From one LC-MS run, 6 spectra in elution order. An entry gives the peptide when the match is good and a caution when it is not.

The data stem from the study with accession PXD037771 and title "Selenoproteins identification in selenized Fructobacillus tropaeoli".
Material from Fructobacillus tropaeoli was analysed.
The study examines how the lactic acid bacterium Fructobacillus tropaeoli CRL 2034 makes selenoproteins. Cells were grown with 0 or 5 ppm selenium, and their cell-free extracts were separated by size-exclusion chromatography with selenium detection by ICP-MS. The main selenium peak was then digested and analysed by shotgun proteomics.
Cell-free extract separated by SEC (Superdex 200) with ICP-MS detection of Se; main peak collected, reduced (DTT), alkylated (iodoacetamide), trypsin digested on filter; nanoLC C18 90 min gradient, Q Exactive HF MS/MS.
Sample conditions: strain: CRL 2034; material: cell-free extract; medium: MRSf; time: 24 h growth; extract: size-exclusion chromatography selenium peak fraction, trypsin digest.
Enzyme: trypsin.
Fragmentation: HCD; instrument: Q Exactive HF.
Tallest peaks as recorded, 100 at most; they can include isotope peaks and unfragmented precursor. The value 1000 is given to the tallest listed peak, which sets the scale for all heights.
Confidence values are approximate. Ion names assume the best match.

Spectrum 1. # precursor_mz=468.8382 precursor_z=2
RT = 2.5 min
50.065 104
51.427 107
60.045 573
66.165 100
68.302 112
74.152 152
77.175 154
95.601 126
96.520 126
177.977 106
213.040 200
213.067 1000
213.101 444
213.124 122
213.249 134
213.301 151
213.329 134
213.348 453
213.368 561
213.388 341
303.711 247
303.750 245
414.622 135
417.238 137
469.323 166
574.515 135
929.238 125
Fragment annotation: -
First choice: unidentified

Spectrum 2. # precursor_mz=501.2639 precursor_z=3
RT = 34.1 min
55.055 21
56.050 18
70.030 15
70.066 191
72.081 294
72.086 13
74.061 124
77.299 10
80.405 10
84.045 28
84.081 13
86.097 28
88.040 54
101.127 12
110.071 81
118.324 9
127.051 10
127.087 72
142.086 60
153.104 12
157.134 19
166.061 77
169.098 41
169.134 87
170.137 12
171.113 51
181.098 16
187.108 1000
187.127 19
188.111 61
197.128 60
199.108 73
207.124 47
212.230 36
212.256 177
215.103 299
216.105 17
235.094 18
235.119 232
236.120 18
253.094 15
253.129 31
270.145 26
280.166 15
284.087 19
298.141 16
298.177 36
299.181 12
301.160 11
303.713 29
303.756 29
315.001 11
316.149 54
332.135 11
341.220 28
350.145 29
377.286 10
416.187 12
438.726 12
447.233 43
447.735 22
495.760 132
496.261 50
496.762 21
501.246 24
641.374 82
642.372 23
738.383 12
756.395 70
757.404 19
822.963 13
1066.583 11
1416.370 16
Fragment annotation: -
First choice: unidentified

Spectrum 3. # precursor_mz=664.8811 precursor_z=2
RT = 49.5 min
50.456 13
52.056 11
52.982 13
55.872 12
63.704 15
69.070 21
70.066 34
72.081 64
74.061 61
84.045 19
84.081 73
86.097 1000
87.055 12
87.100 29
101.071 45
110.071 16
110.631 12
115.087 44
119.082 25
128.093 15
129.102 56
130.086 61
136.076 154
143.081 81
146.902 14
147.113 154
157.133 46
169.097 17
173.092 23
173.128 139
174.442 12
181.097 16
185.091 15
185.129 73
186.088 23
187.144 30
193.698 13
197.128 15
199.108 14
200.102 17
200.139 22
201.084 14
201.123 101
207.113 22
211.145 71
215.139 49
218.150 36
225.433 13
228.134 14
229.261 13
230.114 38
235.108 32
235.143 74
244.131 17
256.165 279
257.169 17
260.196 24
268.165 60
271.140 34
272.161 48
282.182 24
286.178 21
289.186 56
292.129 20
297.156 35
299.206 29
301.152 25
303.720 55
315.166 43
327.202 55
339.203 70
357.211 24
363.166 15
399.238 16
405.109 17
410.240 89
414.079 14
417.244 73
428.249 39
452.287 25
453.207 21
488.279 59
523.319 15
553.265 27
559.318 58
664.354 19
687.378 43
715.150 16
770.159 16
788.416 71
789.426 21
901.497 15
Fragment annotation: -
First choice: unknown

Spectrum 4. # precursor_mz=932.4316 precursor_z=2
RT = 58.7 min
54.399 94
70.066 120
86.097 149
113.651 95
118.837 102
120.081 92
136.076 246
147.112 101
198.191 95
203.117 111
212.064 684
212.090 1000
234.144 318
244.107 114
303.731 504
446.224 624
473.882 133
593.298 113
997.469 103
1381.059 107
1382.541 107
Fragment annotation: 70.066 [imm. P], 120.081 [imm. F], 136.076 [imm. Y], 147.112 [y1], 234.144 [y2], 446.224 [y4], 593.298 [y5]
First choice: YGTGWASSAAVGYFPDSK
Confidence: 0.60

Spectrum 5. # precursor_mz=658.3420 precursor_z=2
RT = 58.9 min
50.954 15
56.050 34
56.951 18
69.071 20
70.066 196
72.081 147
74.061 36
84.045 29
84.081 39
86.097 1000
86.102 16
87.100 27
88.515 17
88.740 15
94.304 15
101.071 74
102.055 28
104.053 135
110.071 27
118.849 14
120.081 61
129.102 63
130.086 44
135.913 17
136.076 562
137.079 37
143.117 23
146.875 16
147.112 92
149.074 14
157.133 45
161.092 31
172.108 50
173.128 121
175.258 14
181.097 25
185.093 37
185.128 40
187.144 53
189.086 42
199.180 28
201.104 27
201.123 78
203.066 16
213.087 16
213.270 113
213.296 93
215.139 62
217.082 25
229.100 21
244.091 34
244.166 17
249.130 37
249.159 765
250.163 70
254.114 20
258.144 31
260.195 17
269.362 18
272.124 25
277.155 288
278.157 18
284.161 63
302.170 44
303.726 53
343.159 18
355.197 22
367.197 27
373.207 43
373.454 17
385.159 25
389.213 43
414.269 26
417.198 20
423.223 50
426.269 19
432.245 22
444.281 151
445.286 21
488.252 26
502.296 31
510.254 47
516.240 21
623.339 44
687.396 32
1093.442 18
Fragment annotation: 74.061 [imm. T], 84.045 [imm. E-H2O], 84.081 [imm. K-NH3], 86.097 [imm. L/I], 87.100 [imm. L/I M+1], 102.055 [imm. E], 120.081 [imm. F], 129.102 [y1-H2O], 130.086 [y1-NH3], 136.076 [imm. Y], 137.079 [imm. Y M+1], 147.112 [y1], 173.128 [int LS-CO], 187.144 [int LT-CO], 201.123 [int LS], 203.066 [int SD], 215.139 [int LT], 249.159 [a2], 250.163 [a2 M+1], 258.144 [y2-H2O], 277.155 [b2], 278.157 [b2 M+1], 417.198 [int LTSD], 423.223 [y3], 510.254 [y4], 623.339 [y5]
First choice: YILTSDLSFEK
Confidence: 0.70
Another precursor seems to contribute: TSIAIDTILNQK, 2+, precursor 658.87. Ions: 189.086 [b2], 302.170 [b3], 373.207 [b4], 389.213 [y3], 502.296 [y4]

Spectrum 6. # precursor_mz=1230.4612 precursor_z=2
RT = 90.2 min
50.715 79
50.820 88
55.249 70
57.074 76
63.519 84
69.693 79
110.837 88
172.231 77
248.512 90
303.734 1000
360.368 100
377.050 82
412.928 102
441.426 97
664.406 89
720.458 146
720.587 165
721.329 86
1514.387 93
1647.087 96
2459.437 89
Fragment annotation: -
First choice: no reliable match